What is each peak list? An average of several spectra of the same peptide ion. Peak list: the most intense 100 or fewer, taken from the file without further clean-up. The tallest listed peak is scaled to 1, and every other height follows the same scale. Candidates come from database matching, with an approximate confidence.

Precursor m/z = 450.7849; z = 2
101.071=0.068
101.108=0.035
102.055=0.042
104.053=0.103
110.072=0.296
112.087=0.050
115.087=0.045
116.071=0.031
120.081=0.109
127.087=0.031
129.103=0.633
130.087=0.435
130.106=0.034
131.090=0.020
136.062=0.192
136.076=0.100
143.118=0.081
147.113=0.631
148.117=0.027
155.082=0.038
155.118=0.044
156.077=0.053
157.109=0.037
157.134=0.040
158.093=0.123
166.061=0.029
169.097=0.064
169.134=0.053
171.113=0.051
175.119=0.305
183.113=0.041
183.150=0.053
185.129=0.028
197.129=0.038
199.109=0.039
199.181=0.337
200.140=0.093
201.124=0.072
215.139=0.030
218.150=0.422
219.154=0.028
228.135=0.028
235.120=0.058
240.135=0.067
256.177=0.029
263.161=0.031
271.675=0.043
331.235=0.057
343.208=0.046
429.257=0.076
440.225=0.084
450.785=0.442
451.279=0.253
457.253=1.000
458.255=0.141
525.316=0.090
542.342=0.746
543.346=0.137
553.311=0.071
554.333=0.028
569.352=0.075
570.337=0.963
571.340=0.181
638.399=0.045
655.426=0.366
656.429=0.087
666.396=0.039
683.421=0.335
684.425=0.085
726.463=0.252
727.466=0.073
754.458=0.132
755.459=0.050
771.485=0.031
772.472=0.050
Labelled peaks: 147.113 [y1+ +K] | 218.150 [y2+ +A] | 331.235 [y3+ +L] | 256.177 [b2+ +RV] | 343.208 [b3+ +S] | 457.253 [b4+ +N] | 570.337 [b5+ +I] | 683.421 [b6+ +L] | 754.458 [b7+ +A] | 129.103 [y1-H2O+] | 130.087 [y1-NH3+] | 200.140 [y2-H2O+] | 201.124 [y2-NH3+] | 440.225 [b4-NH3+] | 553.311 [b5-NH3+] | 666.396 [b6-NH3+] | 429.257 [a4+] | 542.342 [a5+] | 655.426 [a6+] | 726.463 [a7+] | 450.785 [prec++] | 157.134 [internal LA-CO] | 185.129 [internal LA] | 228.135 [internal NI] | 101.108 [K immonium] | 112.087 [R-NH3 immonium] | 130.106 [y1-H2O+ isotope] | 131.090 [y1-NH3+ isotope] | 148.117 [y1+ isotope] | 219.154 [y2+ isotope] | 451.279 [prec++ isotope] | 458.255 [b4+ isotope] | 543.346 [a5+ isotope] | 571.340 [b5+ isotope] | 656.429 [a6+ isotope] | 684.425 [b6+ isotope] | 727.466 [a7+ isotope] | 755.459 [b7+ isotope]
Best candidate: RVSNILAK (99%)
PTMs: none; Calculated monoisotopic mass: 899.5553 Da; From protein: Glycine--tRNA ligase beta subunit (glyS, P00961); Position in protein: 585-592; Taxon: Escherichia coli

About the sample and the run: The sample was taken from Escherichia coli. The technique used to fragment the peptides was HCD.